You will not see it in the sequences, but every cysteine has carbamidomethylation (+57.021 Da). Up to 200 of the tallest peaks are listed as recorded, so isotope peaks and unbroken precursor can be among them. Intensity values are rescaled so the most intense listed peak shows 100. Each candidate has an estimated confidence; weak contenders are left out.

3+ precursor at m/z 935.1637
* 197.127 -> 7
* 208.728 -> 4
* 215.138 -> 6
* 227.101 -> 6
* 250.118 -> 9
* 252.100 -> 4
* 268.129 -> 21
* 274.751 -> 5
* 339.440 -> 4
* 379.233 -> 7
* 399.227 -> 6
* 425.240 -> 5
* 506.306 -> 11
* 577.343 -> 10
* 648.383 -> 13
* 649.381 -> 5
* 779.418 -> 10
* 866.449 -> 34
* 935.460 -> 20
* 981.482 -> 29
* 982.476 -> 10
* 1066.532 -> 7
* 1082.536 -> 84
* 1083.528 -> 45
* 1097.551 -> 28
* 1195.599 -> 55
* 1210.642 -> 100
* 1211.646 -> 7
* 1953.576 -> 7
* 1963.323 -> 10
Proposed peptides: {"LTAFELVHEGIPSTLITDSMAAALFR": "90%"}
Modifications: none | Precursor mass error: +2.4 ppm | Intensity explained: 70% | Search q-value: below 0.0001 | Source protein: Methylthioribose-1-phosphate isomerase (MRI1, A0A8S9A081) | Neutral mass: 2802.469 Da
What each peak is:
1210.642 → b11
1082.536 → y10
1195.599 → y11
866.449 → y8
981.482 → y9
1097.551 → b10
648.383 → y6
506.306 → y4
577.343 → y5
779.418 → y7
197.127 → b2-H2O
1211.646 → b11 isotope
215.138 → b2
649.381 → y6 isotope

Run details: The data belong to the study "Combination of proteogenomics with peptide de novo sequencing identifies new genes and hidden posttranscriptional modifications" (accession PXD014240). Sample from Sordaria macrospora. Recorded for this sample: strain: R19027 (wild type); genotype: wild type; genome: PRJNA391581; material: mycelium; time: 7 days; medium: BMM liquid medium; method: trypsin digestion, pH 8. Proteolytic enzyme: trypsin.